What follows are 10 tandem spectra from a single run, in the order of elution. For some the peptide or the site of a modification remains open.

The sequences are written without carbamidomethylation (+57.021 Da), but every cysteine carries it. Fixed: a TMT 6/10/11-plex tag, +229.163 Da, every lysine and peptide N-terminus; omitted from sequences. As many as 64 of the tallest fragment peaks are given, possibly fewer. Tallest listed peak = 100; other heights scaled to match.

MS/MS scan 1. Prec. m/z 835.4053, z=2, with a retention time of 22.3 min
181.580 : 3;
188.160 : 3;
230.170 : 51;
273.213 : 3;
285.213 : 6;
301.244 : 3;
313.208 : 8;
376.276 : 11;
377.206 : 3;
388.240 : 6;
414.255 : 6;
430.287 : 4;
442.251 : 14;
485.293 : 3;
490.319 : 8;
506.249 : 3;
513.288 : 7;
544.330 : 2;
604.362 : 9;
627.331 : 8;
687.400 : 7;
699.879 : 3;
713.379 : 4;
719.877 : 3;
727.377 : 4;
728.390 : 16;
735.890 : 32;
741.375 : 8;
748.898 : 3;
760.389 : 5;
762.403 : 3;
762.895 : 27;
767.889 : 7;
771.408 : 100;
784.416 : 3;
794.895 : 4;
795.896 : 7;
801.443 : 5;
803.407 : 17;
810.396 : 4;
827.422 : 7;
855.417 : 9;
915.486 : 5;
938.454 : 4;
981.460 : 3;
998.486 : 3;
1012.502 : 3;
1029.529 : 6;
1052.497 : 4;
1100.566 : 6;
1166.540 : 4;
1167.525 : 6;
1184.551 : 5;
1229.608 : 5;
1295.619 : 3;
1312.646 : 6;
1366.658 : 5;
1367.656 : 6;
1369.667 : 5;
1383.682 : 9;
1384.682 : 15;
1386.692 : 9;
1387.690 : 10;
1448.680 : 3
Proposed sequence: M[Oxidation]EANNNM[Oxidation]NNK, 0.90
Chemical formula: C60[13C]8H114N18[15N]2O24S2
Explained intensity: 33%
From protein: Uncharacterized protein (PF3D7_1404900, Q8IM45)
Order not shown by the fragments: A3-M7
Interpreted peaks: {"whole tag": 230.170, "y1": 376.276, "b1": 377.206, "b2-CH4SO": 442.251, "y2": 490.319, "b2": 506.249, "b3-CH4SO": 513.288, "y3": 604.362, "b4-CH4SO": 627.331, "y4-CH4SO": 687.400, "b5-CH4SO": 741.375, "y5-CH4SO": 801.443, "prec-CH4SO(2+)": 803.407, "b6-CH4SO": 855.417, "y6-CH4SO": 915.486, "y7-CH4SO": 1029.529, "y8-CH4SO": 1100.566, "y9-CH4SO": 1229.608}

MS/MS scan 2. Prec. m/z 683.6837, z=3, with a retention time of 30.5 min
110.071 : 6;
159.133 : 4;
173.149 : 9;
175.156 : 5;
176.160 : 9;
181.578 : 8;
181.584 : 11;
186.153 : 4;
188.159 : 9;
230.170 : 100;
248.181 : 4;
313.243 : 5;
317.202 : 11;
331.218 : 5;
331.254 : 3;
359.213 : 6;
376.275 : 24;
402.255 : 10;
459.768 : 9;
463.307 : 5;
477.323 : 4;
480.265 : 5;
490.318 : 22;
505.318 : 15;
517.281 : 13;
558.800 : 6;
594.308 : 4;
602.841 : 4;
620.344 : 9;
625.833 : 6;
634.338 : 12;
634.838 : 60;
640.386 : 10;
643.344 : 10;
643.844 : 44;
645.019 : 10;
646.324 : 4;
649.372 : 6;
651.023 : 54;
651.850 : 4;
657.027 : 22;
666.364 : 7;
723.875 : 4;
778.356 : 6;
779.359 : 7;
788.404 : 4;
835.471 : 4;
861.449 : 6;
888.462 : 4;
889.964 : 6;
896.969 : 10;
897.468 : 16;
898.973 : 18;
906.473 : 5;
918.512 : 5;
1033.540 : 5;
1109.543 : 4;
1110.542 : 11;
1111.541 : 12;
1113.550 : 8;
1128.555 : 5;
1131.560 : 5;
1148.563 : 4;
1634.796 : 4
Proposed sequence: ETGESKET[Phospho]GESK, 0.70 / ETGES[Phospho]KETGESK, 0.25
The fragments leave the site open.
Interpreted peaks under the best match: {"whole tag": 230.170, "a1": 331.218, "b1": 359.213, "y1": 376.275, "y2": 463.307, "b3": 517.281, "b4": 646.324, "y4": 649.372, "prec-H3PO4(3+)": 651.023, "b8-H3PO4(2+)": 651.850, "b11-H3PO4(2+)": 788.404, "y6-H3PO4": 861.449}

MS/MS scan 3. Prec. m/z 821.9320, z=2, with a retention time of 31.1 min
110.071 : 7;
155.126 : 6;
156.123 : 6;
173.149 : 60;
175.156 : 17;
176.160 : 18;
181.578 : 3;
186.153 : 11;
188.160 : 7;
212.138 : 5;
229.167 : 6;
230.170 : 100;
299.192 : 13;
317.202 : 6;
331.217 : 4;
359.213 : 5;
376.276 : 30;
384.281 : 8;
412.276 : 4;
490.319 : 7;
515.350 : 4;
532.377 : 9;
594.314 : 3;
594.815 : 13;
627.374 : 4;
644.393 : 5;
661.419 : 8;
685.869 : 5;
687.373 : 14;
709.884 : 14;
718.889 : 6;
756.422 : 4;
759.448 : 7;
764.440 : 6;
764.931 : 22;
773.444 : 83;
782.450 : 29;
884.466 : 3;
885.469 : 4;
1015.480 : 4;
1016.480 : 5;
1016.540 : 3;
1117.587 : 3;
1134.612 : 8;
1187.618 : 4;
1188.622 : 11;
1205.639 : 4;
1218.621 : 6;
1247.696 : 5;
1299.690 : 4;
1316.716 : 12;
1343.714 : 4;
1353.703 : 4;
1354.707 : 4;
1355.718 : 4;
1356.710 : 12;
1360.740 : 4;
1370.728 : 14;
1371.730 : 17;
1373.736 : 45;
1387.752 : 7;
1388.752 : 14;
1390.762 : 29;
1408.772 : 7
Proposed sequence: SIT[Phospho]NQEERK, 0.50 / S[Phospho]ITNQEERK, 0.45
The fragments leave the site open.
From protein: non-specific serine/threonine protein kinase (PF3D7_0424500, Q8IFM1)
Interpreted peaks under the best match: {"whole tag": 230.170, "b1": 317.202, "y1": 376.276, "b2-H2O": 412.276, "y2-NH3": 515.350, "y2": 532.377, "b4-H3PO4": 627.374, "y3-NH3": 644.393, "y3": 661.419, "y4-NH3": 773.444, "b6-H3PO4": 884.466}

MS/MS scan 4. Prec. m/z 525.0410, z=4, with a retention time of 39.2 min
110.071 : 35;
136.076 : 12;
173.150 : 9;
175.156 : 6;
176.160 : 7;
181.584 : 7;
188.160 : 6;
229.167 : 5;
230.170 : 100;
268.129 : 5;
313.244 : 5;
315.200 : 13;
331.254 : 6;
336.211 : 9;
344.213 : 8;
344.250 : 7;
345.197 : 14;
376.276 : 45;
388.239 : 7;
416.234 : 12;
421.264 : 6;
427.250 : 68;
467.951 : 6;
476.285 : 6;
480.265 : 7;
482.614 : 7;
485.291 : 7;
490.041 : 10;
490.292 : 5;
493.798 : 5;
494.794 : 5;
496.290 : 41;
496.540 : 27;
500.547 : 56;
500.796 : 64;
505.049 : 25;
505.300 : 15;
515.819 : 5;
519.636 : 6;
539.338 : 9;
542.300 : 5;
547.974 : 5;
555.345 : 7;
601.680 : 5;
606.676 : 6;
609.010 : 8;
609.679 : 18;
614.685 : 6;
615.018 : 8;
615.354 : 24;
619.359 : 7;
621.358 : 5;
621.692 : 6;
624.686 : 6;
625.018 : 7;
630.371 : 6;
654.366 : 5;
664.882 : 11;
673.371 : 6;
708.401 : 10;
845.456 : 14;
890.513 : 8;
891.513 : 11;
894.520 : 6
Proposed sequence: RERS[Phospho]GKPENEK, 0.99
Chemical formula: C77[13C]12H153N23[15N]3O29P
Explained intensity: 35%
From protein: Eukaryotic translation initiation factor 3 subunit A (PF3D7_1212700, Q8I5S6)
Order not shown by the fragments: R1-R3, G5-K6, P7-E8, N9-E10
Interpreted peaks: {"whole tag": 230.170, "b3(2+)": 336.211, "y1": 376.276, "prec-H3PO4(4+)": 500.547, "prec-H3PO4(4+)+i": 500.796, "y3": 619.359, "y7(2+)": 630.371, "y8-H3PO4(2+)": 664.882, "y5": 845.456}

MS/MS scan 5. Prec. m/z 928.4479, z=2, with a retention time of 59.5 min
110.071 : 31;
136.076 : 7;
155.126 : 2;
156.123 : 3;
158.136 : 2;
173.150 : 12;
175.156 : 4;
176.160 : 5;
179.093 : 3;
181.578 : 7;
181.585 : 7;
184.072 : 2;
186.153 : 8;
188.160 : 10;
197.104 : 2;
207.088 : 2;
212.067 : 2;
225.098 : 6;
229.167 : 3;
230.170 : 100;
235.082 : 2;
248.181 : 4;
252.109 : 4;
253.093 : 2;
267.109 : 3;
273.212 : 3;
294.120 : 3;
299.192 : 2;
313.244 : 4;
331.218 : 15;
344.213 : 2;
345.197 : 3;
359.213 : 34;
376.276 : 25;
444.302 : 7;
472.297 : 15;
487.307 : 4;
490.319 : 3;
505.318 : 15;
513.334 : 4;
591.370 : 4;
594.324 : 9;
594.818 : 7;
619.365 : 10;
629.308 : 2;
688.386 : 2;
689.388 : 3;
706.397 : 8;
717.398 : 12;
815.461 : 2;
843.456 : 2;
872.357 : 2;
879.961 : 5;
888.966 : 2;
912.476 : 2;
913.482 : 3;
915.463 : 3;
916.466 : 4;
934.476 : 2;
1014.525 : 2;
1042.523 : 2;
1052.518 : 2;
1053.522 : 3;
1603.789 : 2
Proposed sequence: EIFSHS[Phospho]EPDEK, 0.99
Chemical formula: C73[13C]8H125N16[15N]2O29P
Explained intensity: 65%
From protein: RecQ mediated genome instability protein 1 OB-fold domain-containing protein (PF3D7_1015400, Q8IJP1)
Order not shown by the fragments: S6-E7, P8-D9
Interpreted peaks: {"imm(H)": 110.071, "internal SH-CO": 197.104, "internal SH-H2O": 207.088, "internal SH": 225.098, "whole tag": 230.170, "a1": 331.218, "b1": 359.213, "y1": 376.276, "a2": 444.302, "b2": 472.297, "y2-H2O": 487.307, "y2": 505.318, "a3": 591.370, "b3": 619.365, "b4-H2O": 688.386, "b4": 706.397, "y4": 717.398, "a5": 815.461, "b5": 843.456, "b6-H3PO4": 912.476, "y6-H3PO4": 915.463, "y7-H3PO4": 1052.518}

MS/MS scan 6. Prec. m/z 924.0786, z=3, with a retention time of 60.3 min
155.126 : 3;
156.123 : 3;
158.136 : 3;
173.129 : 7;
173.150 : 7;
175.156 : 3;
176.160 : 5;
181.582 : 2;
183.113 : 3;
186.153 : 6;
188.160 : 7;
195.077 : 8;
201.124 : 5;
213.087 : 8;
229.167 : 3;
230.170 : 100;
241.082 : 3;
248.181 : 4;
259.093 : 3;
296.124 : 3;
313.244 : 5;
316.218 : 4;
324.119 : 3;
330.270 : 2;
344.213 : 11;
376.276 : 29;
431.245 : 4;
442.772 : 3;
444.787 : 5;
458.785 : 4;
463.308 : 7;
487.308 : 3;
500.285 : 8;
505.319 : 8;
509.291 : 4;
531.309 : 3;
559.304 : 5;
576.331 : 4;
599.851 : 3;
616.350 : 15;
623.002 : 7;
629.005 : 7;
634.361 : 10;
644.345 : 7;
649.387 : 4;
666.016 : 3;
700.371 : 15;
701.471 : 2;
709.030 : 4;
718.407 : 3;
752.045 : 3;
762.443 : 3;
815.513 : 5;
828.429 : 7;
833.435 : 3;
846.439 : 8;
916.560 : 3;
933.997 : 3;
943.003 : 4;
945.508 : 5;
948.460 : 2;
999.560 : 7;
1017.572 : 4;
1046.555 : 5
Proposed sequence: NSQKPANEDS[Phospho]DDDS[Phospho]WSK, 0.99
Chemical formula: C101[13C]12H177N26[15N]3O47P2
Explained intensity: 42%
From protein: AP2 domain transcription factor, putative (PF3D7_1239200, Q8I531)
Order not shown by the fragments: P5-N7, E8-S14
Interpreted peaks: {"whole tag": 230.170, "a1": 316.218, "b1": 344.213, "y1": 376.276, "b2": 431.245, "b4(2+)": 458.785, "y2": 463.308, "a3": 531.309, "b3": 559.304, "b7(2+)": 599.851, "y3": 649.387, "y4-H3PO4": 718.407, "y5-H3PO4": 833.435, "b4": 916.560, "y6-H3PO4": 948.460}

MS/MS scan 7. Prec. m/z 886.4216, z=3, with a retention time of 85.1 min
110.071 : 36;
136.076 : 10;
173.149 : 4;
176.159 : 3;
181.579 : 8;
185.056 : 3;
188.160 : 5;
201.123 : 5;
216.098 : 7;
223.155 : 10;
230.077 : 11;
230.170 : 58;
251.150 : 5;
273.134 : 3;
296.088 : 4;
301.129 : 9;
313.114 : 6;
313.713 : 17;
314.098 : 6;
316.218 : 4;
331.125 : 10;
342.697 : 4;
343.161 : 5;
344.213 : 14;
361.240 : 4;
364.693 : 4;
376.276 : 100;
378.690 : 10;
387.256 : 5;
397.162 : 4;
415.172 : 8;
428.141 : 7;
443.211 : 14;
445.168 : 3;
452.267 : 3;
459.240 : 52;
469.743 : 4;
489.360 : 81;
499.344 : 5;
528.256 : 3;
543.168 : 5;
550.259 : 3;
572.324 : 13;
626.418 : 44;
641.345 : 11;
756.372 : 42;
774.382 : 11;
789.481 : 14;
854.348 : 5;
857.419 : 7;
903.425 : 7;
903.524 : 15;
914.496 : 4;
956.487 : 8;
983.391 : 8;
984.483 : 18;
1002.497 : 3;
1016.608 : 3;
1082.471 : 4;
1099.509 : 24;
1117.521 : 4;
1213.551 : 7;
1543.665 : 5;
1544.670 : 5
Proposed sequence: NDLS[Phospho]DEVDNTNDINYHIK, 0.99
Chemical formula: C104[13C]8H176N27[15N]2O43P
Explained intensity: 81%
From protein: GRAM domain-containing protein (PF3D7_0803600.1, A0A146M1U1)
Order not shown by the fragments: S4-D5, V7-D12
Interpreted peaks: {"imm(H)": 110.071, "imm(Y)": 136.076, "internal NT": 216.098, "internal HI-CO": 223.155, "internal DN": 230.077, "whole tag": 230.170, "internal HI": 251.150, "internal YH-CO": 273.134, "internal YH": 301.129, "internal DNT-H2O": 313.114, "y3(2+)": 313.713, "a1": 316.218, "internal DNT": 331.125, "internal NDI": 343.161, "b1": 344.213, "y1": 376.276, "internal NYH": 415.172, "internal DNTN": 445.168, "y5(2+)": 452.267, "b2": 459.240, "y2": 489.360, "internal INYH": 528.256, "b3": 572.324, "y3": 626.418, "b4-H3PO4": 641.345, "b5-H3PO4": 756.372, "y4": 789.481, "b5": 854.348, "y5": 903.524, "b6": 983.391, "b7-H3PO4": 984.483, "y6": 1016.608, "b8-H3PO4": 1099.509, "b9-H3PO4": 1213.551, "b12-H3PO4": 1543.665, "b12-H3PO4+i": 1544.670}

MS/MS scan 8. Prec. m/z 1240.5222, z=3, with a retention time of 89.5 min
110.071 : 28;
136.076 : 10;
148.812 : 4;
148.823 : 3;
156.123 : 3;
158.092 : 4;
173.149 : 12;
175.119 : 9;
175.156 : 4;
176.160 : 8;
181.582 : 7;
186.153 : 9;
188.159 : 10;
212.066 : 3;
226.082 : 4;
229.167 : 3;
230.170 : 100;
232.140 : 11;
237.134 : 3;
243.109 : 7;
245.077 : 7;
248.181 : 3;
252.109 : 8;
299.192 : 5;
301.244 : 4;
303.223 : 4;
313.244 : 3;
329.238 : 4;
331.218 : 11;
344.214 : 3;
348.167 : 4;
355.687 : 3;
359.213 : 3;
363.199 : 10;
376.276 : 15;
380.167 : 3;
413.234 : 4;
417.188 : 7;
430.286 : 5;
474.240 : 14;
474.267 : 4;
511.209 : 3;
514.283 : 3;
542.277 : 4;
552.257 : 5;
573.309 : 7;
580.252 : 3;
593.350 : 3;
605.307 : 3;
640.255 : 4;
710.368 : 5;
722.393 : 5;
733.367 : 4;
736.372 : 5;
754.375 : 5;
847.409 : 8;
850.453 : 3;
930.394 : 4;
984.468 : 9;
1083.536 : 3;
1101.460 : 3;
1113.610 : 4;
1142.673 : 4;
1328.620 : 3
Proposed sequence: S[Phospho]NECNNNGVELDEDSNYQNMVHNQMLEGR, 0.90
Chemical formula: C142[13C]4H229N45[15N]O60PS3
Explained intensity: 48%
From protein: DNA mismatch repair protein (PF3D7_0505500, Q8I447)
Order not shown by the fragments: S1-N2, C4-Q18, N19-M20, L26-E27
Interpreted peaks: {"imm(H)": 110.071, "imm(Y)": 136.076, "y1-NH3": 158.092, "y1": 175.119, "whole tag": 230.170, "y2": 232.140, "internal HNQ": 380.167, "b2-H3PO4": 413.234, "y4": 474.267, "b2": 511.209, "y9(2+)": 542.277, "y5": 605.307, "b3": 640.255, "y6": 733.367, "y7": 847.409, "b6-H3PO4": 930.394, "y8": 984.468, "y9": 1083.536, "b8-H3PO4": 1101.460, "y11": 1328.620}

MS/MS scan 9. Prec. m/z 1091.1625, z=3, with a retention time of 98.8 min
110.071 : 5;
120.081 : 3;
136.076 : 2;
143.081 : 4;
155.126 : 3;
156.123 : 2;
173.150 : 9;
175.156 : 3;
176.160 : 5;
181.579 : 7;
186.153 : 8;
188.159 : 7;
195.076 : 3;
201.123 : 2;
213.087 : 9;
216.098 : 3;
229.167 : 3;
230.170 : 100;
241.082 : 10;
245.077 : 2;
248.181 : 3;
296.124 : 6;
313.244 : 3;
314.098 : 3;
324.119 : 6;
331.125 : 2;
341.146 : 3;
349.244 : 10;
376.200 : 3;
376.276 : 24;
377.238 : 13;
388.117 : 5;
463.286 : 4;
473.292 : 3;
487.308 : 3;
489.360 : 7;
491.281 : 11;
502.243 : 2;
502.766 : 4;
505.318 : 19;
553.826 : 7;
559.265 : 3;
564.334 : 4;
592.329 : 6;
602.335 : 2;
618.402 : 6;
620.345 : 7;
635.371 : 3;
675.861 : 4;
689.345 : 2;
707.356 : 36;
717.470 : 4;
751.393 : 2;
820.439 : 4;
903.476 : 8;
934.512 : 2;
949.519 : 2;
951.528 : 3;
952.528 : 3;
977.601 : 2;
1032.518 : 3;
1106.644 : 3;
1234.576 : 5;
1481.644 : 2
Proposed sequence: FNTDLT[Phospho]ESDMDEVDEDEKDEK, 0.65 / FNTDLTES[Phospho]DMDEVDEDEKDEK, 0.35
The fragments leave the site open.
From protein: Mannose-6-phosphate isomerase, putative (PF3D7_0801800, Q8IAL6)
Interpreted peaks under the best match: {"imm(F)": 120.081, "internal NT": 216.098, "whole tag": 230.170, "internal DE": 245.077, "internal NTD": 331.125, "a1": 349.244, "y1": 376.276, "b1": 377.238, "a2": 463.286, "internal KD": 473.292, "y2-H2O": 487.308, "b2": 491.281, "y2": 505.318, "y5(2+)": 553.826, "a3": 564.334, "b3": 592.329, "y3-H2O": 602.335, "y3": 620.345, "y7(2+)": 675.861, "b4-H2O": 689.345, "b4": 707.356, "b5": 820.439, "b6-H3PO4": 903.476, "y4": 977.601, "b7-H3PO4": 1032.518, "y5": 1106.644, "b9-H3PO4": 1234.576}

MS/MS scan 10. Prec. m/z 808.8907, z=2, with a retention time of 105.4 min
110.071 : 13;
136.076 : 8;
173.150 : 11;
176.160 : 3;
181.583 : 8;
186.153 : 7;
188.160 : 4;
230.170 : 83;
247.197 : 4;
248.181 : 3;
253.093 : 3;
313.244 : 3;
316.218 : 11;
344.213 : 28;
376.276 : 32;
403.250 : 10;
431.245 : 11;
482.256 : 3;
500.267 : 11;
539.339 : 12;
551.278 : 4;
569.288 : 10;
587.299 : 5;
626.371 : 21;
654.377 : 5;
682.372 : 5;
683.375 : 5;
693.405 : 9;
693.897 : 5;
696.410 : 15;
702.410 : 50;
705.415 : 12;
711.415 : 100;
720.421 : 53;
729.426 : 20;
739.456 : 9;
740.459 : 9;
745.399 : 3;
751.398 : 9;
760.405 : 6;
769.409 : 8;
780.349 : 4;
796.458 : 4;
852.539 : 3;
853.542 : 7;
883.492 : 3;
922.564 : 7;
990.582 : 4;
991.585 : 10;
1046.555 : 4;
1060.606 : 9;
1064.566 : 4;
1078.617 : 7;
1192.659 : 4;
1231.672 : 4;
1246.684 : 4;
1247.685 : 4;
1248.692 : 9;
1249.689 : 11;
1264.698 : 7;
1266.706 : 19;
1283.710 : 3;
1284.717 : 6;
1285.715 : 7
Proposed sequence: NSS[Phospho]S[Phospho]LLSYK, 0.95
Chemical formula: C59[13C]8H113N13[15N]2O26P2
Explained intensity: 31%
From protein: Protein kinase 2 (PF3D7_1238900, Q8I534)
Order not shown by the fragments: none
Interpreted peaks: {"imm(Y)": 136.076, "whole tag": 230.170, "a1": 316.218, "b1": 344.213, "y1": 376.276, "a2": 403.250, "b2": 431.245, "b3-H3PO4": 500.267, "y2": 539.339, "y3": 626.371, "y4": 739.456, "b5-H3PO4": 780.349, "y5": 852.539}

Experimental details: The material is from Plasmodium falciparum 3D7. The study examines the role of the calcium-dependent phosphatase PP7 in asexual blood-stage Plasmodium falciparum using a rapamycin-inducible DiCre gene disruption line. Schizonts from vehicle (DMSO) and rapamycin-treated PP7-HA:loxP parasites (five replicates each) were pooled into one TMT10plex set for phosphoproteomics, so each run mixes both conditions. The sample: strain: 3D7 DiCre PP7-HA:loxP; material: schizonts (saponin-lysed parasite pellet); medium: RPMI 1640 with Albumax II in human erythrocytes; extract: SMOAC phosphopeptide enrichment, basic reversed-phase fractionation; tmt channels: vehicle (DMSO) vs rapamycin-induced PP7 disruption, 5 each; fraction: fraction 4. The digest was prepared with trypsin. The fragmentation method was HCD, and the measurements were made on Orbitrap Eclipse.